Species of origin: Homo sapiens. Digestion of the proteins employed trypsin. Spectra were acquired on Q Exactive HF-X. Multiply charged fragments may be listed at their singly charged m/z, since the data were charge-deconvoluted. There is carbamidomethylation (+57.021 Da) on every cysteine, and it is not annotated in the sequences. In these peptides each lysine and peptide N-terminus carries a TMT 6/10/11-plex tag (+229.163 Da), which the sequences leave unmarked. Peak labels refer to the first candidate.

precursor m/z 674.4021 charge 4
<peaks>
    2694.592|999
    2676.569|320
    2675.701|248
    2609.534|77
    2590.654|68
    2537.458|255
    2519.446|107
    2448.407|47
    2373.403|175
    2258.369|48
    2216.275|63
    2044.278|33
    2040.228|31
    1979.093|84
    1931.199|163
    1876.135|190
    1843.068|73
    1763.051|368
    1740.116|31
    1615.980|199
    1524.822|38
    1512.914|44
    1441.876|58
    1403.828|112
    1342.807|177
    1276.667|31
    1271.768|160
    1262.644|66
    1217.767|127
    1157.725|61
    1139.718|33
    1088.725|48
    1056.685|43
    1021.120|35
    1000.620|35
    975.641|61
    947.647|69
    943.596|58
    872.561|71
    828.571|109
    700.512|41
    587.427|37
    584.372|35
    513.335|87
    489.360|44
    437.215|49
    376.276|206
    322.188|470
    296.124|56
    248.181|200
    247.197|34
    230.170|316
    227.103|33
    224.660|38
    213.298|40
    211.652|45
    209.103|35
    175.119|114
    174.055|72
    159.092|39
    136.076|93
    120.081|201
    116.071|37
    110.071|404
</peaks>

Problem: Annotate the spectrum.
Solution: 2694.592: parent, 322.188: y2, 230.170: whole tag, 120.081: immonium F, 2373.403: b14, 1931.199: b10, 1217.767: b6, 175.119: y1, 828.571: b3, 947.647: a4, 975.641: b4, 1441.876: b8-NH3, 437.215: y3, 2258.369: b13, 1088.725: b5, 700.512: b2, 587.427: b1, 2044.278: b11

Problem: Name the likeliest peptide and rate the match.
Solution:
- KLQFLELQKDLVDDFR, probability 0.99

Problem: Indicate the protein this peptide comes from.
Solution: RAD50-interacting protein 1 (RINT1, Q6NUQ1), residues 502 to 517.

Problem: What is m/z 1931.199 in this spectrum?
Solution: It is b10 at m/z 1931.199: the first 10 residues (KLQFLELQKD), charge 1+.

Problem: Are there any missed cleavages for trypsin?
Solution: Yes; the enzyme missed 2, after K1 and K9.